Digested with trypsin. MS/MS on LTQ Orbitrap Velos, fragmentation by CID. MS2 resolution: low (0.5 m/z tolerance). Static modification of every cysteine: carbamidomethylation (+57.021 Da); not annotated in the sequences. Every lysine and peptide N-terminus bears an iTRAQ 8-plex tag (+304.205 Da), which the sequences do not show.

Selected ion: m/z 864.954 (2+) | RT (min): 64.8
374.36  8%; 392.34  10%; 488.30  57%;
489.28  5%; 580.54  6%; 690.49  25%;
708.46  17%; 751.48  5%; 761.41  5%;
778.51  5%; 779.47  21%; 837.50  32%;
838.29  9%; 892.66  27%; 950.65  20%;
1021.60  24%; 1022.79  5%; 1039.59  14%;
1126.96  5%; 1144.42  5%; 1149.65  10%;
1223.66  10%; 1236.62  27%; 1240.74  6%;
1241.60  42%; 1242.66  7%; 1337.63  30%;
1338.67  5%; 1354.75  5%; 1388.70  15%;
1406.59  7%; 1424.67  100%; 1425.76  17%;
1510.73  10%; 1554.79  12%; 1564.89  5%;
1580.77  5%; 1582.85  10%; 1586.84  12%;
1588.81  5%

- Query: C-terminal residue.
  Arginine [R].

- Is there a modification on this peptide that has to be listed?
  Modifications to report: none.

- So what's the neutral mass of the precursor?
  The calculation (m/z − 1.00728) × 2 returns 1727.893 Da.

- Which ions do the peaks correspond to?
  488.30  y4
1241.60  b9
837.50  y7
1337.63  y12
892.66  b6
1236.62  y11
690.49  b4-H2O or y6
1021.60  y9
779.47  b5
950.65  y8
708.46  b4
1039.59  b7
1554.79  b12
1149.65  y10
392.34  b1
1223.66  b9-H2O
1242.66  b9 13C
580.54  b3
1354.75  b10
751.48  a5
489.28  y4 13C
761.41  b5-H2O
1022.79  y9 13C
1338.67  y12 13C

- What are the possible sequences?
  STSQALFSDLAER
Probability correct: 0.99

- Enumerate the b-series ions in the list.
  b1, b3, b4, b5, b6, b7, b9, b10 and b12.

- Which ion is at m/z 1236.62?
  At m/z 1236.62 the ion is y11, which denotes the last 11 residues (SQALFSDLAER), charge 1+.

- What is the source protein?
  Calcium uptake protein 3, mitochondrial (Micu3, A0A8I6A2H6, Rattus norvegicus), residues 310 to 322 (shared; other genes: 1).